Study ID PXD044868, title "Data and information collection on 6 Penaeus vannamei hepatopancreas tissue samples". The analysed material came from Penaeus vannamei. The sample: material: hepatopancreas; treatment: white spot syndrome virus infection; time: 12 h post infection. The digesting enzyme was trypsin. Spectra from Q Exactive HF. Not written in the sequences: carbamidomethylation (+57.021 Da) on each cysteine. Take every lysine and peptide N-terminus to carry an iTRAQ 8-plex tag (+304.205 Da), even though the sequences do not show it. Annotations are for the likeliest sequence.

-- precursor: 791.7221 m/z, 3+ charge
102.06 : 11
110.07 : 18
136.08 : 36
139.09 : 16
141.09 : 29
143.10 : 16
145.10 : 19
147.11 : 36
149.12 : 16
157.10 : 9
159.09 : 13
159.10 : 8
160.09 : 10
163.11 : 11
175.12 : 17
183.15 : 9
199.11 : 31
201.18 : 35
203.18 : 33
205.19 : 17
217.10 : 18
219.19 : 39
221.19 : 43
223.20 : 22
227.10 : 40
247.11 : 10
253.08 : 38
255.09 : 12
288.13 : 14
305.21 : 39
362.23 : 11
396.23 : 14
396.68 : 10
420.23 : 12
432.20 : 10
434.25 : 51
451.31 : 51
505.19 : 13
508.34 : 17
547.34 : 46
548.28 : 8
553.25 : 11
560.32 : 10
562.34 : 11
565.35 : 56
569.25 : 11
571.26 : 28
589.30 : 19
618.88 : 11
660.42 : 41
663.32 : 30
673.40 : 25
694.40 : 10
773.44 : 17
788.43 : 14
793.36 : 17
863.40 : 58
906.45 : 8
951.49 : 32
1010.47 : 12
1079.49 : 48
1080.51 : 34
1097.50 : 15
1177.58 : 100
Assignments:
y1+: 175.12
y5+: 560.32
y6+: 673.40
y7+: 788.43
y8+: 951.49
y10+: 1177.58
y10++: 589.30
b1+: 362.23
b4+: 663.32
b6+: 863.40
b7+: 1010.47
b8+: 1097.50
b8-H2O+: 1079.49
int. PEYD: 505.19
immonium E: 102.06
immonium Y: 136.08
Candidates, best first:
#1 GGEDEAFSVPEYDLNLSAR [0.99]
Molecular formula: C96[13C]7H157N26[15N]O37
Calculated mass: 2372.1439 Da
Precursor error: +0.2 ppm
Share of listed intensity explained: 30%
Cleavages seen: 11 of 18
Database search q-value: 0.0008
Protein match: Triokinase/FMN cyclase (C7M84_021338, A0A423U8S4)
Measured neutral mass: 2372.144 Da
Order not shown by the fragments: G2-D4, E5-A6, P10-E11, N15-A18